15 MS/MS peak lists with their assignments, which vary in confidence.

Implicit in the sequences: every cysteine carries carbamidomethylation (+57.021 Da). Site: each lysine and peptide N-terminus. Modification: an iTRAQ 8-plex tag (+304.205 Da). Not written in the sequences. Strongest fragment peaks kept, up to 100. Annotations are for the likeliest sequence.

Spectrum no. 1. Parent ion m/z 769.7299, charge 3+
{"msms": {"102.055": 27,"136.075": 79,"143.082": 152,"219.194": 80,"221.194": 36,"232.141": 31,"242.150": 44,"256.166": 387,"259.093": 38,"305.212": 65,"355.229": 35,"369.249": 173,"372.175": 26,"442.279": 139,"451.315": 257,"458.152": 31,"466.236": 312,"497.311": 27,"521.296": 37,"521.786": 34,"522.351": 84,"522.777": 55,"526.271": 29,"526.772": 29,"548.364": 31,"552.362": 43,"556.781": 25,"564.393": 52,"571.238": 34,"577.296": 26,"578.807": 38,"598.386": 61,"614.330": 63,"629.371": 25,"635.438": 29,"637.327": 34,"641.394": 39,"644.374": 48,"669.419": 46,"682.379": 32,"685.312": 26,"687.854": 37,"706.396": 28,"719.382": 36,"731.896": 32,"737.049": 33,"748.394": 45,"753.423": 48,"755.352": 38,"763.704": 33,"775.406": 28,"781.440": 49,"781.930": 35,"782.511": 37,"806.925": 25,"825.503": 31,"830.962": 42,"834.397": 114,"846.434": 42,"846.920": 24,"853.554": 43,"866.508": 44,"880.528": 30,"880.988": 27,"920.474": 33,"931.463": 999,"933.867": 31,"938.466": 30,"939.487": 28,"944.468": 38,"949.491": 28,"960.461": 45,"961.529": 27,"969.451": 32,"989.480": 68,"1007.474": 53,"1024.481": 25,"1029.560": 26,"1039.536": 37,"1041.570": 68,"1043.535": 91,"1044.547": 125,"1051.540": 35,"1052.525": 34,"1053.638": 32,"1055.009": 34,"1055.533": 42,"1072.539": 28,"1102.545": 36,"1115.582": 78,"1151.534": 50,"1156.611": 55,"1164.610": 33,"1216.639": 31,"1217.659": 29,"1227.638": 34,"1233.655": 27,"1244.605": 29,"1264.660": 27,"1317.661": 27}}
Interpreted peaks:
- 102.055: immonium E
- 136.075: immonium Y
- 305.212: tag ion
- 577.296: y5
- 834.397: y7
- 944.468: b5
- 1043.535: b6
- 1151.534: y10
- 1156.611: b7
Best candidate: FVYDDVIAM[+15.9949]VQEATETR (35%)

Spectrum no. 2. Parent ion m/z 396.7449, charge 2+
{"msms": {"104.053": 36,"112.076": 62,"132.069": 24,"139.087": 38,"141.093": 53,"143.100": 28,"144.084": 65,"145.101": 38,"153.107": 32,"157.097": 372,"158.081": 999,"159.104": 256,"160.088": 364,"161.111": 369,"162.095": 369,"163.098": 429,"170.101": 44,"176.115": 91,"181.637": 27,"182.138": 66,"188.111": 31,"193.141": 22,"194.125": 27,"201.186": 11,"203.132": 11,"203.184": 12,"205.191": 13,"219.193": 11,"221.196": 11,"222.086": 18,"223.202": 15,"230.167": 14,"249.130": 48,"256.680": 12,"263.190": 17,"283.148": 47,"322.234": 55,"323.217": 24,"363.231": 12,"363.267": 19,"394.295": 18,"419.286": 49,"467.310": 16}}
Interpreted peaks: -
Best candidate: unidentified

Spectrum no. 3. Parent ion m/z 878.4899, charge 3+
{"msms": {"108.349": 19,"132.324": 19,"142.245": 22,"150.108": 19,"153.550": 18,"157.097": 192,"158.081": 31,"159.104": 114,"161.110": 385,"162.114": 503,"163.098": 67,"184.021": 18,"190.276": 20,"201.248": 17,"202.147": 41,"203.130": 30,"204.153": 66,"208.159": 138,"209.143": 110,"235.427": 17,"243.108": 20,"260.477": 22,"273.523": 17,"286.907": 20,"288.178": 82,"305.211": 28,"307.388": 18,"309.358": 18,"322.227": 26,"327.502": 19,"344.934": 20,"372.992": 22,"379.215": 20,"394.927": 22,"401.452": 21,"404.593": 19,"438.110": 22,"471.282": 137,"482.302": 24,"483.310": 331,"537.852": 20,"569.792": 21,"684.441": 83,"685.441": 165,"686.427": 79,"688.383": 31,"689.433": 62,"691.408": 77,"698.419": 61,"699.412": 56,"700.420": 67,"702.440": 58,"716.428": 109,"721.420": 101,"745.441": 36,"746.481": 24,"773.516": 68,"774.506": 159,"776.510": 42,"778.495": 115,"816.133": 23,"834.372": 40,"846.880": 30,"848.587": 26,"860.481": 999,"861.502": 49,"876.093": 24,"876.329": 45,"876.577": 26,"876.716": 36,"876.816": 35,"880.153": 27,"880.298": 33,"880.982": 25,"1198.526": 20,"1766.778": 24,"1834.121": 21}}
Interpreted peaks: -
Best candidate: not identified

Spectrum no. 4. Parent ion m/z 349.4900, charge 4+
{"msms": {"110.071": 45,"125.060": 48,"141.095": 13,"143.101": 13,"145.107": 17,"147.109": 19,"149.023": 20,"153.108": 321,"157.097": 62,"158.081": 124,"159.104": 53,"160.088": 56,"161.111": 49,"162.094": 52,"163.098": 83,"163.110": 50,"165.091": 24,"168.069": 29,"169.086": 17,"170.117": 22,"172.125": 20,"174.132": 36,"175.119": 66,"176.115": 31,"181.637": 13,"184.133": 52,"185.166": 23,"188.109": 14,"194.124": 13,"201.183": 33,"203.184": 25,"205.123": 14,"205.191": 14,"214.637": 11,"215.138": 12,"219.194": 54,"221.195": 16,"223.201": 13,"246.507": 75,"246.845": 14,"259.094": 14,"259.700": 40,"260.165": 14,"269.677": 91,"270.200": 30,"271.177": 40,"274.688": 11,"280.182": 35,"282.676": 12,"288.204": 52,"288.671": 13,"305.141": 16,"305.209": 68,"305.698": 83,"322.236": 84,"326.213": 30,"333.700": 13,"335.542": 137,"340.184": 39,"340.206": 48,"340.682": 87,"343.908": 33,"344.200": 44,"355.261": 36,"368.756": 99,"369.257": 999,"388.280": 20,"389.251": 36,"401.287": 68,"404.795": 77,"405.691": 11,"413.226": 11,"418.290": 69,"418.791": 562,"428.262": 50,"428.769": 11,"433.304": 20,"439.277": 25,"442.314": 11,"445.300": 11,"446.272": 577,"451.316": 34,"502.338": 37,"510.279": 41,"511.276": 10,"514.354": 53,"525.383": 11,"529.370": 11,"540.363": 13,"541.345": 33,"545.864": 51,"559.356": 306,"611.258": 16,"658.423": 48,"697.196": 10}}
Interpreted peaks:
- 175.119: y1
- 214.637: y4-H2O 2+
- 215.138: internal-TL
- 271.177: y2-NH3
- 280.182: y5 2+
- 288.204: y2
- 369.257: b1 2+
- 389.251: y3
- 418.791: b2 2+
- 428.262: y4-H2O
- 446.272: y4
- 541.345: y5-H2O
- 559.356: y5
- 658.423: y6
Best candidate: KVIGTLR (90%)
Share of listed intensity explained: 47%
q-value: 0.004
Protein: Sm protein G (PHATRDRAFT_20588, B7G0G4)
Residues: 41-47
Residues the ladder does not order: none

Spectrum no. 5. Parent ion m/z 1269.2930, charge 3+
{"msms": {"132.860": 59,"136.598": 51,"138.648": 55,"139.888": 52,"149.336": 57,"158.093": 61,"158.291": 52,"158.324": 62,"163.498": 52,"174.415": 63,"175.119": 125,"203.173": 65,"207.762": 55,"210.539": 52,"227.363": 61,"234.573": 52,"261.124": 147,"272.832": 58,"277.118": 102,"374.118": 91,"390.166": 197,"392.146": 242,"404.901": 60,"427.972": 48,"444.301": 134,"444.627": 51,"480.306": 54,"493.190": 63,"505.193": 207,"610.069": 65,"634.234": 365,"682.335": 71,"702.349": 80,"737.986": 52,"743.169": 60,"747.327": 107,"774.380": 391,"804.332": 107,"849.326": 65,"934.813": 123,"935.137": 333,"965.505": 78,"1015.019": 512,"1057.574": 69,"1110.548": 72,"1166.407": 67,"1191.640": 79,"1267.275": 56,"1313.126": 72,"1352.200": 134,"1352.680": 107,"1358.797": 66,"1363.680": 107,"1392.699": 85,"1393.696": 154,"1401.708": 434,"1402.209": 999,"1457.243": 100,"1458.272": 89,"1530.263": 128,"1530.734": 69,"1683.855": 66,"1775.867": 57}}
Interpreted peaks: -
Best candidate: no confident match

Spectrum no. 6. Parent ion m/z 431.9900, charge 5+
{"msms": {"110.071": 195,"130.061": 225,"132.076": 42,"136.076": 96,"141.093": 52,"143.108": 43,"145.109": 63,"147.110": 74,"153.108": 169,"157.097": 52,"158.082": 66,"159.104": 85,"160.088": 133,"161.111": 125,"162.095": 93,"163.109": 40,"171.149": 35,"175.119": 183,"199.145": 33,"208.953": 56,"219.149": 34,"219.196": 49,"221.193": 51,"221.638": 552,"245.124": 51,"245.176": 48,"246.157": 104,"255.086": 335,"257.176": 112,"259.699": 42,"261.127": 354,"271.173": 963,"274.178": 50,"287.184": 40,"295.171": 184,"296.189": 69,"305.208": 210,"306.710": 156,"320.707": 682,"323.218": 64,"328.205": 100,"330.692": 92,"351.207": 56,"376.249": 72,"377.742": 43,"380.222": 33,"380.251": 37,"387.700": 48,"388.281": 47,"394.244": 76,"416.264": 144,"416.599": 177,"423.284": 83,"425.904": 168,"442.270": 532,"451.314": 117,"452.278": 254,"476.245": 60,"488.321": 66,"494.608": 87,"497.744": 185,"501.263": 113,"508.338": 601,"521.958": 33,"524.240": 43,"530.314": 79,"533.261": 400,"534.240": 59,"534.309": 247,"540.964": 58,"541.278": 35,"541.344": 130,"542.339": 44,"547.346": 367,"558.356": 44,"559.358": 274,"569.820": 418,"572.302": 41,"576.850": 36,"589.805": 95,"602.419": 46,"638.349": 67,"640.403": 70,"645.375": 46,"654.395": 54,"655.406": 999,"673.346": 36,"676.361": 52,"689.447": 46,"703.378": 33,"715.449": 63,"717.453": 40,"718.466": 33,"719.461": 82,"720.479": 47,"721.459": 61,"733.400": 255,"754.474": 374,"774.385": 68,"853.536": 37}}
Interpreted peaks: -
Best candidate: none found

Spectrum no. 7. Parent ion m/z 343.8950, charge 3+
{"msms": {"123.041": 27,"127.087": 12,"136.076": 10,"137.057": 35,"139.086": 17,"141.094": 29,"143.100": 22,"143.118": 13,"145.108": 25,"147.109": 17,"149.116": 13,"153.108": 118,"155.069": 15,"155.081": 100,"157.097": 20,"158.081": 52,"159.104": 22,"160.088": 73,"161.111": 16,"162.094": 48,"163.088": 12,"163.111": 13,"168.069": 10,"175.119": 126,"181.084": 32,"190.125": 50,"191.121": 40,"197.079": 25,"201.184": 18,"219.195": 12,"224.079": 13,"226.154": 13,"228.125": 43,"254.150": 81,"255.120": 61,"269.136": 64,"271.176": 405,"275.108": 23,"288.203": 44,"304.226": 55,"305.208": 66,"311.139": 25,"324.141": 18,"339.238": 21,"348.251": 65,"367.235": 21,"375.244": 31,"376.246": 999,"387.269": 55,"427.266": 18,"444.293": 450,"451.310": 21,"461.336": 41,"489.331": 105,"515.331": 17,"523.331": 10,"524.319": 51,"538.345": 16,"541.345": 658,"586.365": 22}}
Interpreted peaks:
- 127.087: internal-PG-CO
- 155.081: internal-PG
- 157.097: internal-GV
- 175.119: y1
- 254.150: internal-PGV
- 271.176: y5 2+
- 288.203: y2
- 348.251: a1
- 367.235: internal-IPGV
- 376.246: b1
- 387.269: y3
- 427.266: y4-NH3
- 444.293: y4
- 461.336: a2
- 489.331: b2
- 524.319: y5-NH3
- 541.345: y5
Best candidate: AIPGVLR (95%)
Share of listed intensity explained: 72%
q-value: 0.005
Protein: NAC-A/B domain-containing protein (PTTT1_LOCUS22603, A0A8J9TLS6)
Residues: 65-71
Residues the ladder does not order: none

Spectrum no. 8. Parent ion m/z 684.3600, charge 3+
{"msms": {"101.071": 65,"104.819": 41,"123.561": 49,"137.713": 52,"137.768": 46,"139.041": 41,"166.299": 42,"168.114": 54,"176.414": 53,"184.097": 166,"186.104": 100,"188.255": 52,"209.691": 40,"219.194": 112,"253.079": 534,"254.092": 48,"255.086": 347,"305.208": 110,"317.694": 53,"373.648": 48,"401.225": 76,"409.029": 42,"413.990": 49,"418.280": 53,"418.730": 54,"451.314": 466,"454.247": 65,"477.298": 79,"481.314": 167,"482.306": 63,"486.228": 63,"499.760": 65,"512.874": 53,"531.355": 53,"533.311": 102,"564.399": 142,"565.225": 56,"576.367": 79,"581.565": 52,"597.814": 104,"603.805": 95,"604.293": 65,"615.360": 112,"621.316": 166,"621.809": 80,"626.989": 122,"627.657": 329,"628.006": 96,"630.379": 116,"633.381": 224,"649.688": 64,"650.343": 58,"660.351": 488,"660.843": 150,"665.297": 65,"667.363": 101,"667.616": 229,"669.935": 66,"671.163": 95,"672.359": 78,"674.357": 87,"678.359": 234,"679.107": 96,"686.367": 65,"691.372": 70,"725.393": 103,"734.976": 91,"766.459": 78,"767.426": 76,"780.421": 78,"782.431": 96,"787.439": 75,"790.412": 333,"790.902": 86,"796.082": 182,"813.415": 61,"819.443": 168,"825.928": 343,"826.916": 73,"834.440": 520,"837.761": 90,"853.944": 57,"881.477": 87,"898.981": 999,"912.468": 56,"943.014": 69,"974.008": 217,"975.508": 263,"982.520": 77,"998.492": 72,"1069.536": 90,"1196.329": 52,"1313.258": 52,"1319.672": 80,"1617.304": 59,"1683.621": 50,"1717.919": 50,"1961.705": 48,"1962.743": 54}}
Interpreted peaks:
- 305.208: tag ion
- 451.314: y1
- 564.399: y2
- 678.359: prec-H2O 3+
- 766.459: y4
- 767.426: b3
- 881.477: y5
- 982.520: y6
- 998.492: b5
- 1069.536: b6
Best candidate: YWLCAATDDSIK (85%)
Share of listed intensity explained: 12%
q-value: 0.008
Protein: Uncharacterized protein (PHATRDRAFT_28694, B7G365)
Residues: 253-264
Residues the ladder does not order: Y1-L3, C4-A5, D9-S10

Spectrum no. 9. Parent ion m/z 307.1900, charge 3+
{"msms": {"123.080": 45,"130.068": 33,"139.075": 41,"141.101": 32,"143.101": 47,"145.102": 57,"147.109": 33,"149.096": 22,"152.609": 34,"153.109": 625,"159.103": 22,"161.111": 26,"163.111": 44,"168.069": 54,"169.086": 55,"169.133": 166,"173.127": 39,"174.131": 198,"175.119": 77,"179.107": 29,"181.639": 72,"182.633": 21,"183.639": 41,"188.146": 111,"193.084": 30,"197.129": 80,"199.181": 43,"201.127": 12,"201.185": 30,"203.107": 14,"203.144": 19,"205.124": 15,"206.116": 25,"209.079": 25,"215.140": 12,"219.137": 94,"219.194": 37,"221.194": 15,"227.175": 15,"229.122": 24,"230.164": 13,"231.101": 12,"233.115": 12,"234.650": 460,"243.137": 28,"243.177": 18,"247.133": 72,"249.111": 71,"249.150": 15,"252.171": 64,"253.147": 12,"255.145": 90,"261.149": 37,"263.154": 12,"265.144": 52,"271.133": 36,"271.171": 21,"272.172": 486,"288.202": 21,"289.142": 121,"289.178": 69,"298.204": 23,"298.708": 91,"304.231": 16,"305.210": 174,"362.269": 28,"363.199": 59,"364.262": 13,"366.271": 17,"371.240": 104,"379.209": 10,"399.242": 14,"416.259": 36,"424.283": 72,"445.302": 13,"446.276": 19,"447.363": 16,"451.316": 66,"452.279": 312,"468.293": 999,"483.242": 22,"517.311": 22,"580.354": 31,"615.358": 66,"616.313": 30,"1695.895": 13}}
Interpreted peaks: -
Best candidate: not identified

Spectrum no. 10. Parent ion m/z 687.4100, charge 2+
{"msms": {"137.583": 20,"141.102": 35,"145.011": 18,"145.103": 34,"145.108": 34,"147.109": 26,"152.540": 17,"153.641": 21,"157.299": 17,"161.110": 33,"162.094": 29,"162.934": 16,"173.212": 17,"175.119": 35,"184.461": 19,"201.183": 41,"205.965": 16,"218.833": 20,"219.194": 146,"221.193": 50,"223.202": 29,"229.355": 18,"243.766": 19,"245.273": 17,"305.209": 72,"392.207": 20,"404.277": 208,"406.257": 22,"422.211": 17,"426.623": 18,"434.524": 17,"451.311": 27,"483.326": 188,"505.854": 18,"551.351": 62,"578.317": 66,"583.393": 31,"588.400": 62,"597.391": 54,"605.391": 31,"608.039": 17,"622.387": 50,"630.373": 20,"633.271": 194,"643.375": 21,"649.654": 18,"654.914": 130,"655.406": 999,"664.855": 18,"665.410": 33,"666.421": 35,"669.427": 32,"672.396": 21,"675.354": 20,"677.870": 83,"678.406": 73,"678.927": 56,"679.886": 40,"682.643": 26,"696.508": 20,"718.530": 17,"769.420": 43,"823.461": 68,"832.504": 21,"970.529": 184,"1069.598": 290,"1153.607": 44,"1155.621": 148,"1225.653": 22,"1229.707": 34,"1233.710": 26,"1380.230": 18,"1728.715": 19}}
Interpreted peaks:
- 305.209: tag ion
- 404.277: b1
- 451.311: y1
- 551.351: b2
- 605.391: y3
- 622.387: b3
- 655.406: prec-CH4SO 2+
- 678.406: prec-H2O 2+
- 769.420: b4
- 823.461: y5
- 970.529: y6
Best candidate: VFAM[+15.9949]GPK (65%)

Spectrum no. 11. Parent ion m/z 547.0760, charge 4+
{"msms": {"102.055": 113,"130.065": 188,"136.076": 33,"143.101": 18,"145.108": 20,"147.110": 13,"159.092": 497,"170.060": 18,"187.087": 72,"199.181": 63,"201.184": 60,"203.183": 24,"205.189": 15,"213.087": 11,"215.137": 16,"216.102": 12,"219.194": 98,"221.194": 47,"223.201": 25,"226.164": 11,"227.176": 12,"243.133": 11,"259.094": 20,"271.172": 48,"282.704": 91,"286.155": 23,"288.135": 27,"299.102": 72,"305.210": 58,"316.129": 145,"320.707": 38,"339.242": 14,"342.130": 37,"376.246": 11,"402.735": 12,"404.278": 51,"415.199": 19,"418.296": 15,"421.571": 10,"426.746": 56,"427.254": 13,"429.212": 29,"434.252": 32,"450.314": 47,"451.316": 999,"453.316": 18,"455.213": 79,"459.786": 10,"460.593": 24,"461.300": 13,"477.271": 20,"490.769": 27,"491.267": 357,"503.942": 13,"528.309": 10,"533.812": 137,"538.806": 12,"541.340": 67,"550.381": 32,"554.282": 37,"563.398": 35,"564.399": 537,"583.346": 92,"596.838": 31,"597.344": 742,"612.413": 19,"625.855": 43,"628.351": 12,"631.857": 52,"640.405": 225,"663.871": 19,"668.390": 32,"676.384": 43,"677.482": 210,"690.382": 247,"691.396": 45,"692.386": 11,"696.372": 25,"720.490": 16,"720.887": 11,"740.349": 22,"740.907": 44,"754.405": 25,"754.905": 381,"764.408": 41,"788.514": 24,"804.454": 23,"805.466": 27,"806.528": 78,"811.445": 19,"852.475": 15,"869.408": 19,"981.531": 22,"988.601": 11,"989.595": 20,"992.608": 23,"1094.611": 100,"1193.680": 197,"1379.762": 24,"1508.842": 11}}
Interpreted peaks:
- 102.055: immonium E
- 159.092: immonium W
- 226.164: y1 2+
- 271.172: b2 2+
- 282.704: y2 2+
- 305.210: tag ion
- 320.707: b3 2+
- 339.242: y3 2+
- 404.278: b1
- 426.746: b5 2+
- 429.212: internal-WEL
- 451.316: y1
- 490.769: b6 2+
- 491.267: b6 2+ 13C
- 538.806: b7-NH3 2+
- 541.340: b2
- 564.399: y2
- 612.413: a3
- 640.405: b3
- 677.482: y3
- 754.405: b10 2+
- 754.905: b10 2+ 13C
- 788.514: y4-H2O
- 806.528: y4
- 852.475: b5
- 992.608: y5
Best candidate: VHVPDQLVWELIK isolated at M+1 (85%)
Share of listed intensity explained: 52%
Residues the ladder does not order: P4-D5, L7-V8

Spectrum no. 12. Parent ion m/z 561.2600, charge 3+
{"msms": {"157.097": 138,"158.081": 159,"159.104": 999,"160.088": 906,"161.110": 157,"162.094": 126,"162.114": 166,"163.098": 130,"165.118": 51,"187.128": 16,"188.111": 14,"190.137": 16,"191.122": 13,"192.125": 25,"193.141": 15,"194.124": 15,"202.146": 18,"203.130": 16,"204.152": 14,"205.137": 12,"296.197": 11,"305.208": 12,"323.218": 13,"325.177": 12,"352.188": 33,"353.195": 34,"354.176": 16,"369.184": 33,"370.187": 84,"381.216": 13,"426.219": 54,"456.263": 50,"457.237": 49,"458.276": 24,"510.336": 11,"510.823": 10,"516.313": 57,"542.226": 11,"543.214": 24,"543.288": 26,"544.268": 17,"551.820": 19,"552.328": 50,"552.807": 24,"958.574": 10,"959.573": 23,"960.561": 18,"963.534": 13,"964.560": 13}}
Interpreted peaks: -
Best candidate: no reliable match

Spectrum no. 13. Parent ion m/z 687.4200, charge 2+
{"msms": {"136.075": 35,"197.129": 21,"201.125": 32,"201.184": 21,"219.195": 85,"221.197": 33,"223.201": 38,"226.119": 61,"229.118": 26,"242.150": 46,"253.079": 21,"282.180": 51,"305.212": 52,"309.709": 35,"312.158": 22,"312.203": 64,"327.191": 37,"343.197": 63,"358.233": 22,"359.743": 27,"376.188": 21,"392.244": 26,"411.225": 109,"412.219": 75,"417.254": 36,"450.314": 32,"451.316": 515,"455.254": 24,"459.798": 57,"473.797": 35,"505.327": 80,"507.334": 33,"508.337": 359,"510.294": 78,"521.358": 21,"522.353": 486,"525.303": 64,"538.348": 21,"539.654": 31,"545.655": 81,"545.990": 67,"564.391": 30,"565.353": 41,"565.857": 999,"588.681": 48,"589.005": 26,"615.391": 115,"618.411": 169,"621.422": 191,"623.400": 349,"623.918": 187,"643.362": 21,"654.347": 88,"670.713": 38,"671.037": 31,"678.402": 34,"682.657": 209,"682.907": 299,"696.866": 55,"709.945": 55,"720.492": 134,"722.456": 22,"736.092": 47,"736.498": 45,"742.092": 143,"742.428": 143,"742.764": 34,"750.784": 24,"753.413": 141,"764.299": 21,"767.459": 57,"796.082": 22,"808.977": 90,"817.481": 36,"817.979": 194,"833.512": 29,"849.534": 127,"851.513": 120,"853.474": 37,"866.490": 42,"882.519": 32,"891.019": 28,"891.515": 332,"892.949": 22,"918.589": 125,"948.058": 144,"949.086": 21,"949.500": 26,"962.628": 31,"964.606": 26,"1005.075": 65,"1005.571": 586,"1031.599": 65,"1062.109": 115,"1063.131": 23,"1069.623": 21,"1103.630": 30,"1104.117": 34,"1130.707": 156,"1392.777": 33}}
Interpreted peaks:
- 305.212: tag ion
- 392.244: b1
- 451.316: y1
- 505.327: b2
- 508.337: y2
- 621.422: y3
- 678.402: prec-H2O 2+
- 753.413: b4
- 866.490: b5
- 918.589: y6-CH4SO
Best candidate: SLM[+15.9949]TLGK (60%)

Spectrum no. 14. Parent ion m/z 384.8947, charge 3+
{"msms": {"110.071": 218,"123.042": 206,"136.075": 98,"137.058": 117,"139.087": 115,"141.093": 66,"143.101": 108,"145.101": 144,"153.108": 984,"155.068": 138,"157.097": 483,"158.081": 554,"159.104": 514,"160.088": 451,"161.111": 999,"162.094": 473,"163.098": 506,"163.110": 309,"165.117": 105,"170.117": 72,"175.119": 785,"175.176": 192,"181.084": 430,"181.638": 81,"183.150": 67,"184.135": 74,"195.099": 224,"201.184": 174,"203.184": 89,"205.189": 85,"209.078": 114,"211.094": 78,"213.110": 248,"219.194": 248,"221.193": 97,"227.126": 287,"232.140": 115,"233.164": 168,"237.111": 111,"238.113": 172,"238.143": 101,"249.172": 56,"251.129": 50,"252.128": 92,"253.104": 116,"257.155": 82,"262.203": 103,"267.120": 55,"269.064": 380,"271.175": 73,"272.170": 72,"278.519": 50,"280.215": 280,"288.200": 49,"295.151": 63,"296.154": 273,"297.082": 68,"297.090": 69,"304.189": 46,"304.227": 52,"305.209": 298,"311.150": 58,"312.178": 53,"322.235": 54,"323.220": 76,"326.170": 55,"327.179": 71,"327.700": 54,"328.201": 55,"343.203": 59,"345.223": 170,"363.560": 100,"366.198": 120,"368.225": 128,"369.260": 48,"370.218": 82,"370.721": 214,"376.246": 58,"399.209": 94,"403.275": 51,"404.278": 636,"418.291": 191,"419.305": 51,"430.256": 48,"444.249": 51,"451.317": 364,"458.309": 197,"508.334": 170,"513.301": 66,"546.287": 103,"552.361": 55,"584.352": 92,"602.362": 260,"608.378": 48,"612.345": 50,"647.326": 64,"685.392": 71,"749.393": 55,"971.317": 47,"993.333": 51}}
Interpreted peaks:
- 175.119: y1
- 232.140: y2
- 328.201: y3-NH3
- 345.223: y3
- 363.560: prec-CH4SO 3+
- 366.198: y7-H2O 2+
- 404.278: b1
- 458.309: y4
- 584.352: y6-H2O
- 602.362: y6
- 749.393: y7
Best candidate: VM[+15.9949]GSLLGR (80%)

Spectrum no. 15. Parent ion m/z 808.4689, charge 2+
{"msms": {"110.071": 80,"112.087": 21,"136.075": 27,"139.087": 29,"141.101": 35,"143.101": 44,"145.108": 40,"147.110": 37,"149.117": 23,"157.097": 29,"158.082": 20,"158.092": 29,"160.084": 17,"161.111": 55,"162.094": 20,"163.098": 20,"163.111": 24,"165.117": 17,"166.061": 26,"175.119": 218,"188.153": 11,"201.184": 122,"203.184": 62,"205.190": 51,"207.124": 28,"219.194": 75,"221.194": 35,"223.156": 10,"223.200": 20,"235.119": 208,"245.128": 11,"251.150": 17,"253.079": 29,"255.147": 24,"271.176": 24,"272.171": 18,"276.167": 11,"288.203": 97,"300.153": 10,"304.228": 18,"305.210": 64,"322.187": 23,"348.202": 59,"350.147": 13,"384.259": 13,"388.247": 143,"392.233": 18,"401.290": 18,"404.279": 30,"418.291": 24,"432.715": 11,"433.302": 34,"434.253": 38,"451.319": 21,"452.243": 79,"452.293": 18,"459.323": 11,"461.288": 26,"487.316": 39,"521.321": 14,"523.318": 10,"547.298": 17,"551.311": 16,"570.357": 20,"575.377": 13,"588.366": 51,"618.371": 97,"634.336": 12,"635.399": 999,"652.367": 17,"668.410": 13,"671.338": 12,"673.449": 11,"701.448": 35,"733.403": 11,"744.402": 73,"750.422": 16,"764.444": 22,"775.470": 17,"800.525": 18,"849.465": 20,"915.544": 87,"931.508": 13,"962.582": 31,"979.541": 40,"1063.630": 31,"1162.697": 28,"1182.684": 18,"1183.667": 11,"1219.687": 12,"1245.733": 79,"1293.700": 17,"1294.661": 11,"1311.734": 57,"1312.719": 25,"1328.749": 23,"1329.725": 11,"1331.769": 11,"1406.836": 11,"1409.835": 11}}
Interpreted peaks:
- 112.087: immonium R-NH3
- 158.092: y1-NH3
- 175.119: y1
- 255.147: y2-NH3
- 272.171: y2
- 305.210: tag ion
- 434.253: b1
- 668.410: y6
- 849.465: b6
- 1182.684: y12
Best candidate: EASSAVVPSLVPR (40%)

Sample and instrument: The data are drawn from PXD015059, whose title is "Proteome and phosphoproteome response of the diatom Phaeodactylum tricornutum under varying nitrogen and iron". The sample is from Phaeodactylum tricornutum. The enzyme used for digestion was trypsin. Instrument: LTQ Orbitrap Velos.